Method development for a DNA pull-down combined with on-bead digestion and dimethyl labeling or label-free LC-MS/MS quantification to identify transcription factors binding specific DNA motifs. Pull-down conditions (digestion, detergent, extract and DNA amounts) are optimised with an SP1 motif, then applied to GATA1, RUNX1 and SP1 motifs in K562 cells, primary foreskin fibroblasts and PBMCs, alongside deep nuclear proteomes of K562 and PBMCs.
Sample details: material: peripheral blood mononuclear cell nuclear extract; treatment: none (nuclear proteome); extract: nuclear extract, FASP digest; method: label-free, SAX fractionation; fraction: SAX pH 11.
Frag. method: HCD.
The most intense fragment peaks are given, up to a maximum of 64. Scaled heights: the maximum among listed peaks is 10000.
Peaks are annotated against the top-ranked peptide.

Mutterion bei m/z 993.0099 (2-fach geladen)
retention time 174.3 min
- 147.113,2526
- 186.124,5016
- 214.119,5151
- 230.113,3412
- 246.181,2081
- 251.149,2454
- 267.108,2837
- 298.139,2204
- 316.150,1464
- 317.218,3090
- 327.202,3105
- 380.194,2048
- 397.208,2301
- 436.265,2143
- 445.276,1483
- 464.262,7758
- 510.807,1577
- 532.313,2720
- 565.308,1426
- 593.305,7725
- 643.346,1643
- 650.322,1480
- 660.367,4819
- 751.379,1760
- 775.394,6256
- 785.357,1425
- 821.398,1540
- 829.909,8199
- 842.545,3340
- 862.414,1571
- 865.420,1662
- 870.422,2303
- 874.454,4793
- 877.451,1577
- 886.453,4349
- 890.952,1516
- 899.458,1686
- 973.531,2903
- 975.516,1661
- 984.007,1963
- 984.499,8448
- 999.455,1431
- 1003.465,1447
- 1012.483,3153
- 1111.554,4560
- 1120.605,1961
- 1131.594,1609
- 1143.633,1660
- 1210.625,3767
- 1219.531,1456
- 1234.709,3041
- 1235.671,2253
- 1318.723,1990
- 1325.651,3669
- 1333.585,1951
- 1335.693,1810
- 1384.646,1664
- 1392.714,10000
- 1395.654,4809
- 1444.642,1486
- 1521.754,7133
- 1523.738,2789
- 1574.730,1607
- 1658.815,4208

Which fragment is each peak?
y1 147.113, y2 246.181, y3 317.218, y4 445.276, y5 532.313, y6 660.367, y7 775.394, y8 874.454, y9 973.531, y10 1120.605, y12 1335.693, y13 1392.714, y14 1521.754, y15 1658.815, y15++ 829.909, y16++ 886.453, b2 214.119, b3 327.202, b4 464.262, b5 593.305, b6 650.322, b7 751.379, b8 865.420, b9 1012.483, b10 1111.554, b11 1210.625, b12 1325.651, b16++ 870.422, y6-NH3 643.346, y15-NH3++ 821.398, y16-H2O++ 877.451, a2 186.124, a4 436.265, a5 565.308, prec-H2O++ 984.007, prec-NH3++ 984.499, internal LH 251.149, internal HE 267.108, internal LHE 380.194

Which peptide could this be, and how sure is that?
NVLHEGTNFVVDQSQAVK
Posterior probability: 99%

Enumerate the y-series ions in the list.
y1, y2, y3, y4, y5, y6, y7, y8, y9, y10, y12, y13, y14, y15 and y16.